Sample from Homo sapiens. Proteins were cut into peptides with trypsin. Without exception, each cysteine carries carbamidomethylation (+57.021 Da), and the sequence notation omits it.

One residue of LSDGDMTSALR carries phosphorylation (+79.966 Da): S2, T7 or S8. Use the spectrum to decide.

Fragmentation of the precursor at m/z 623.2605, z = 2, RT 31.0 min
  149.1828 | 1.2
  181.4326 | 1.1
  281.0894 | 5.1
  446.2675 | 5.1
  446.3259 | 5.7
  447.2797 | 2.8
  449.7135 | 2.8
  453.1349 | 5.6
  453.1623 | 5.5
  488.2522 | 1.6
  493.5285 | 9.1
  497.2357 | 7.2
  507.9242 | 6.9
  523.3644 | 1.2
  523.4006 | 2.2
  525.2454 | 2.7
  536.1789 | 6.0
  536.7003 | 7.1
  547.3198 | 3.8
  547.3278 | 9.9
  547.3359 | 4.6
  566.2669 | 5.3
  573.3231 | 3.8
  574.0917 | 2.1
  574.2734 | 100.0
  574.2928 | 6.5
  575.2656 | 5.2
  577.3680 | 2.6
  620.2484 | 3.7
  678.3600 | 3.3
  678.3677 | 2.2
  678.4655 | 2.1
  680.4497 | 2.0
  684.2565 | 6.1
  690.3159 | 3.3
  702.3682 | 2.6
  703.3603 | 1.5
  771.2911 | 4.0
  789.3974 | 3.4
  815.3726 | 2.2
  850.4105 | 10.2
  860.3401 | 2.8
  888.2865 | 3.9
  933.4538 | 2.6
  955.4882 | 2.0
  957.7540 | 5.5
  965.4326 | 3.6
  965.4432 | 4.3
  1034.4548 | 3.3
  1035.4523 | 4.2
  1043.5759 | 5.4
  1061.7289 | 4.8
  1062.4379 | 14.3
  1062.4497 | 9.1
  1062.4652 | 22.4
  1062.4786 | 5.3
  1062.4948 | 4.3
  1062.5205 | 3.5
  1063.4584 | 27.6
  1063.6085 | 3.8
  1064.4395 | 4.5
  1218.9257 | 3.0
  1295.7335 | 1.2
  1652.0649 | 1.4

What is seen for b2 at 281.0894, b4 at 453.1349 and y8 at 850.4105 fits S2 and does not fit T7. Compatible with b2 at 281.0894, b4 at 453.1349 and y8 at 850.4105: S2. Not compatible: S8. The modification is placed on S2, which gives LS[Phospho]DGDMTSALR.

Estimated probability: 99%
Peak identities:
- 281.0894: b2
- 446.2675: y4
- 453.1349: b4
- 547.3198: y5
- 574.2734: prec-H3PO4++
- 678.3600: y6
- 850.4105: y8
- 860.3401: b9-H3PO4
- 965.4326: y9
- 1034.4548: y10-H3PO4
- 1035.4523: y10-H3PO4 13C